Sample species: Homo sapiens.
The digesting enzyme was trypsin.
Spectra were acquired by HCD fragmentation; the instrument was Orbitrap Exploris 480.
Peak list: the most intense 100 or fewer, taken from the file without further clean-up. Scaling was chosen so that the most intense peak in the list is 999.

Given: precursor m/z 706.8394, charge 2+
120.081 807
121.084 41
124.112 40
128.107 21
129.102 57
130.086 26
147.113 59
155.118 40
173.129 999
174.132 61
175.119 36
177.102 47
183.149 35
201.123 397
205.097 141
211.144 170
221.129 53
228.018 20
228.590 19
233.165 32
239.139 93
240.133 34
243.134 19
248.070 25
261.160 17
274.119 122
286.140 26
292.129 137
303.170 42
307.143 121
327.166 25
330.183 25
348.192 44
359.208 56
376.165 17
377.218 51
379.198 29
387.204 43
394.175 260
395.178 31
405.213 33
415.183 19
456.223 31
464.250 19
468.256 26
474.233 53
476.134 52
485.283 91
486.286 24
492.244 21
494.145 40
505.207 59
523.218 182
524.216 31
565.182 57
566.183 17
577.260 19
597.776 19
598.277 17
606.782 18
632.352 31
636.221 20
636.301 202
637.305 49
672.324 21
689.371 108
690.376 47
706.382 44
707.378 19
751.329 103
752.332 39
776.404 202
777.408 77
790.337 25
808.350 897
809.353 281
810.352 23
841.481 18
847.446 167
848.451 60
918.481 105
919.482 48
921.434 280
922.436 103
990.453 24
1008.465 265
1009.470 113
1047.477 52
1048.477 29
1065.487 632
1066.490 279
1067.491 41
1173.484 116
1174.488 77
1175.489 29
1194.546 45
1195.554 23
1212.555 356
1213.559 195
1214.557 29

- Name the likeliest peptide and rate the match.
  1) SLFGSIGDIESC(+57.02)K	confident, 99%

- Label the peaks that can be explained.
  147.113 y1
307.143 y2
394.175 y3
523.218 y4
636.301 y5
751.329 y6
376.165 y6^2+
808.350 y7
921.434 y8
1008.465 y9
1065.487 y10
1212.555 y11
606.782 y11^2+
201.123 b2
348.192 b3
405.213 b4
492.244 b5
129.102 y1-18
130.086 y1-17
505.207 y4-18
790.337 y7-18
990.453 y9-18
1047.477 y10-18
1194.546 y11-18
597.776 y11-18^2+
330.183 b3-18
387.204 b4-18
474.233 b5-18
173.129 a2
377.218 a4
464.250 a5
177.102 FG-28 internal
205.097 FG internal
233.165 LF-28 internal
243.134 IE internal
248.070 SC(+57.02) internal
261.160 LF internal
274.119 FGS-18 internal
286.140 IGD internal
292.129 FGS internal
415.183 GDIE internal
120.081 imm F
121.084 imm F isotope
174.132 a2 isotope
395.178 y3 isotope
598.277 y11-18^2+ isotope
637.305 y5 isotope
752.332 y6 isotope
809.353 y7 isotope
810.352 y7 2nd isotope
922.436 y8 isotope
1009.470 y9 isotope
1048.477 y10-18 isotope
1066.490 y10 isotope
1067.491 y10 2nd isotope
1195.554 y11-18 isotope
1213.559 y11 isotope
1214.557 y11 2nd isotope